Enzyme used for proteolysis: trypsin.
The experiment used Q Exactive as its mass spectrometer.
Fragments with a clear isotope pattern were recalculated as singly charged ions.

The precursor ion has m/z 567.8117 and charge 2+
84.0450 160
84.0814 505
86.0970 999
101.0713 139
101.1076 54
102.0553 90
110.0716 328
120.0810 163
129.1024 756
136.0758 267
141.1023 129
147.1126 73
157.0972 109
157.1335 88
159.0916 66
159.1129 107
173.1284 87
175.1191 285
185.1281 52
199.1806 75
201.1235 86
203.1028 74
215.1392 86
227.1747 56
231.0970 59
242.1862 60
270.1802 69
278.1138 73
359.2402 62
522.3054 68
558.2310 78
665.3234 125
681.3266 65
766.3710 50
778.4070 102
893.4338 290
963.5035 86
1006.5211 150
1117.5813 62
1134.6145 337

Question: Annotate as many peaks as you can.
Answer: imm(E-H2O) 84.0450, imm(K-NH3) 84.0814, imm(L/I) 86.0970, a1 101.1076, imm(E) 102.0553, imm(F) 120.0810, y1 175.1191, b2 242.1862, y5 665.3234, y6 778.4070, y7 893.4338, y8 1006.5211, parent 1134.6145

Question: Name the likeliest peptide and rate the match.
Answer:
* KLDIVEFDR | 99%

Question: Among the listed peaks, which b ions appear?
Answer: b2.

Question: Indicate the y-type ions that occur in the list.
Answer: y1, y5, y6, y7 and y8.

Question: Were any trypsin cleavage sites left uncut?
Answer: Cleavage was missed after K1, for a total of 1.